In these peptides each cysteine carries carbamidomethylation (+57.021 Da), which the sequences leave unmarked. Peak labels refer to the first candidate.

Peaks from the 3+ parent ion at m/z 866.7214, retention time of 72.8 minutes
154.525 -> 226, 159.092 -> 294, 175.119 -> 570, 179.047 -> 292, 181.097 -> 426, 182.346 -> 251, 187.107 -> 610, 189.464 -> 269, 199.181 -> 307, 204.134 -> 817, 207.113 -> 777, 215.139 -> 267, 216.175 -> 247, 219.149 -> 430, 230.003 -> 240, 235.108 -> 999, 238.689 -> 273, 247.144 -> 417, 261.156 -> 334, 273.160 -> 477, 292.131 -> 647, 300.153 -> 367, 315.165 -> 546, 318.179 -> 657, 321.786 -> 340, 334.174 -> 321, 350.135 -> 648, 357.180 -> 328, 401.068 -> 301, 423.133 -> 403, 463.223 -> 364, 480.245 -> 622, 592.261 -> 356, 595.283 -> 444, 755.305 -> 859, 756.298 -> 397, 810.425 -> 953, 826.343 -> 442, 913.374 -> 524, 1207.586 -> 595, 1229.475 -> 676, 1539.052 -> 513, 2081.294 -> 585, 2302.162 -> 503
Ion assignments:
y6 755.31
y2 204.13
y12 1229.48
b3 318.18
internal DAY 350.14
y4 480.25
y2-NH3 187.11
y3-H2O 315.17
y8 913.37
y7 826.34
internal CDF 423.13
y4-NH3 463.22
Candidate sequences:
1) LGFVLDAYYQAQGGDSSACDFEGK - 90%
Modified residues: only the fixed ones
Elemental formula: C114H164N28O40S
Monoisotopic mass: 2597.1380 Da
Organism: Madurella mycetomatis
Neutral mass: 2597.142 Da

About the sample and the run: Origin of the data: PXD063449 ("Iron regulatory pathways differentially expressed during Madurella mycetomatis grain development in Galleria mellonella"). Sample species: Madurella mycetomatis. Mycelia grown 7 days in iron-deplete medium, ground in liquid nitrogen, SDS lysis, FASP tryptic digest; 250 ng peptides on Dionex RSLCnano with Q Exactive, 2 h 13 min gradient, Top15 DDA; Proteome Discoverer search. Experimental condition: strain: MM55; material: mycelia; treatment: iron limitation; time: 7 days; medium: iron-deplete yeast nitrogen base with glucose and glutamine, pH 6.5; extract: SDS lysate, FASP tryptic digest. The peptides come from proteins digested with trypsin. MS2 spectra: HCD, acquired on Q Exactive.